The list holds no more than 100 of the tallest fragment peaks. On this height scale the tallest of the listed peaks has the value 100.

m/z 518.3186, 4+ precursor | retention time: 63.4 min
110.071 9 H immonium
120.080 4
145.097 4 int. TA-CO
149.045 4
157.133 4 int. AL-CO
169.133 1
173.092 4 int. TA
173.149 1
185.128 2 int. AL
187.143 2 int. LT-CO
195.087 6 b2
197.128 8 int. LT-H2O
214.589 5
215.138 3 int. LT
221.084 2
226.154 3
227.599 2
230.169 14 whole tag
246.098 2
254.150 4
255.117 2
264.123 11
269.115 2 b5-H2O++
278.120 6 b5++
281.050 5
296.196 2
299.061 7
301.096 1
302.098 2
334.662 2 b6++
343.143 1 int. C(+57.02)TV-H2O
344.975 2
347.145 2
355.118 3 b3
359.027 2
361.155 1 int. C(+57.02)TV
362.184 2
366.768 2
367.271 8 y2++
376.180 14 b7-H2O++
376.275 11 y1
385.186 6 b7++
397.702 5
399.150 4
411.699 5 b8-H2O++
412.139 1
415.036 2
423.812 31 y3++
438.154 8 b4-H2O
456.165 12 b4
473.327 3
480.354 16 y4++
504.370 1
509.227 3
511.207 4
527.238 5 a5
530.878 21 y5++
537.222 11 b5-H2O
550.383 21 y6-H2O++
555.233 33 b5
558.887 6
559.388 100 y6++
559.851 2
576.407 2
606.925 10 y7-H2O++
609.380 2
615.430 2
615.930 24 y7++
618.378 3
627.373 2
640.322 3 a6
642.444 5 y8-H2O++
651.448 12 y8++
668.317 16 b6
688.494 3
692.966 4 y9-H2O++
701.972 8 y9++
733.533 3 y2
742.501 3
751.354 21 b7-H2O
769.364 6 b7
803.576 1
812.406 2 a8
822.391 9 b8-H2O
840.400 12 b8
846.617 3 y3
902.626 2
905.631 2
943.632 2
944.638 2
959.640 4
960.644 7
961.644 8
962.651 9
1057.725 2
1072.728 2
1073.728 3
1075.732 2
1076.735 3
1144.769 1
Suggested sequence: HGC(+57.02)TVLTALGTILK(+229.16)K(+229.16)
Conf.: 99%
PTMs: carbamidomethylation on C3, a TMT 6/10/11-plex tag on K14 and a TMT 6/10/11-plex tag on K15
Chemical formula: C87[13C]8H166N22[15N]2O24S
Monoisotopic mass: 2069.2437 Da
Mass error: +0.8 ppm
Matched intensity: 76%
Cleavages seen: 13 of 14
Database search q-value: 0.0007

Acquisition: Source organism: Mus musculus. Sample conditions: strain: C57BL/6N; sex: male and female mixed in TMT set. Enzymatic digestion was performed using trypsin. Spectra were acquired by HCD fragmentation; the instrument was Orbitrap Exploris 240.